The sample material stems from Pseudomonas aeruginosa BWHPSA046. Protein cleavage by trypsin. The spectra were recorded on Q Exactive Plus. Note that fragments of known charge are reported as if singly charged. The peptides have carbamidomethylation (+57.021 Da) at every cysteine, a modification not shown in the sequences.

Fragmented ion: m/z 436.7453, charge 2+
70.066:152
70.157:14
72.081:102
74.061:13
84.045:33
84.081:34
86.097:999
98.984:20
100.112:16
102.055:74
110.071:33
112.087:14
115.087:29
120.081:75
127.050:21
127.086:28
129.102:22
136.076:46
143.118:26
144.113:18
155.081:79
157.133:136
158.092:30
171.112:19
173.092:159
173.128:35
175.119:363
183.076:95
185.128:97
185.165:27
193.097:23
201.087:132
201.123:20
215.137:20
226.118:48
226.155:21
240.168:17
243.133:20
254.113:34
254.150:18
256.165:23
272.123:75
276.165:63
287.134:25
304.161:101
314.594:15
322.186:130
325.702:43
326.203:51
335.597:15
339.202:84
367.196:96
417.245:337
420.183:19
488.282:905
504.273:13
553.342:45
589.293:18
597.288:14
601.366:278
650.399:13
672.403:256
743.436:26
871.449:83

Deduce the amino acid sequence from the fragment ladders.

Precursor: m/z 436.7453; charge: 2+; neutral mass: 871.476 Da.

For the y series, read from the C-terminus and start from water plus a proton (19.018):
y1 175.119: +156.101 = R
y2 304.161: +129.042 = E
y3 417.245: +113.084 = L/I
y4 488.282: +71.037 = A
y5 601.366: +113.084 = L/I
y6 672.403: +71.037 = A
y7 743.436: +71.033 = A
From the last y ion up to MH+: 129.05 = E

Take a proton (1.007) as the start and read the b series from the N-terminus:
b2 201.087: +200.080 = a gap that fits A + E (order open)
b3 272.123: +71.036 = A

The peptide that matches is EAALALER, with a calculated mass of 871.476 Da. The steps do not tell L from I, so the letters chosen there are not shown by the ladders.

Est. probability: 99%
Fragment assignments:
| m/z | ion |
|---|---|
| 175.119 | y1 |
| 304.161 | y2 |
| 417.245 | y3 |
| 488.282 | y4 |
| 601.366 | y5 |
| 672.403 | y6 |
| 743.436 | y7 |
| 201.087 | b2 |
| 272.123 | b3 |
| 158.092 | y1-17 |
| 287.134 | y2-17 |
| 183.076 | b2-18 |
| 254.113 | b3-18 |
| 367.196 | b4-18 |
| 102.055 | a1 |
| 173.092 | a2 |
| 157.133 | AL-28 internal |
| 185.128 | AL internal |
| 215.137 | LE-28 internal |
| 243.133 | LE internal |
| 256.165 | AAL internal |
| 84.045 | immonium E-18 |
| 86.097 | immonium L/I |
| 112.087 | immonium R-17 |